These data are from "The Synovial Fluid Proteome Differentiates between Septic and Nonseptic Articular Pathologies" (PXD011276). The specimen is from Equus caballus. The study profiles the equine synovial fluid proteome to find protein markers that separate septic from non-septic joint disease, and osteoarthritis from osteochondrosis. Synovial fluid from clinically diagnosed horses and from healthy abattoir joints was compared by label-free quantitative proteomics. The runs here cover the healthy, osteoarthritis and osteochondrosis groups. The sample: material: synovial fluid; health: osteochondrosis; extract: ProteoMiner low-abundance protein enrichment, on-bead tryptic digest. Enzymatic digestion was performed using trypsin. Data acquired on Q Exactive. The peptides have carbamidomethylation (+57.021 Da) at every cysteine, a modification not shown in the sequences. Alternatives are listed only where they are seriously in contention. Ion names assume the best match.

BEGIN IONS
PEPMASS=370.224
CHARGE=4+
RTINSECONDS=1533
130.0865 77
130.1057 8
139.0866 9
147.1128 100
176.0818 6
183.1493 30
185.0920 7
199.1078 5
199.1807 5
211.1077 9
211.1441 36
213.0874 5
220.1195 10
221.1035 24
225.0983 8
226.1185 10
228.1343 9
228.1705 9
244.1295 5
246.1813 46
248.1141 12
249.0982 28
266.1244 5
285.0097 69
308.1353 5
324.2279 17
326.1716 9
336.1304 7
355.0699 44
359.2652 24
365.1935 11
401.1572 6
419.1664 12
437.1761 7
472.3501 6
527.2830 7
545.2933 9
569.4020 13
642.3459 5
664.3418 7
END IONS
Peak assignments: y1 at 147.1128 | y2 at 246.1813 | y3 at 359.2652 | y4 at 472.3501 | y5 at 569.4020 | b2 at 228.1343 | b3 at 365.1935 | y1-NH3 at 130.0865 | y2-H2O at 228.1705 | b2-NH3 at 211.1077 | internal-PL-CO at 183.1493 | internal-DP-CO at 185.0920 | internal-PL at 211.1441 | internal-DP at 213.0874 | internal-HS at 225.0983 | internal-KD at 244.1295 | internal-QH at 266.1244 | internal-PLI at 324.2279 | internal-DPL at 326.1716
Best hit: VQHSTLKDPLIVK (confident, 99%)
Modified residues: none
Elemental formula: C67H116N18O19
Monoisotopic mass: 1476.8664 Da
Backbone bonds with an ion: 7 of 12
Residues whose order the peaks leave open: V1-Q2, S4-D8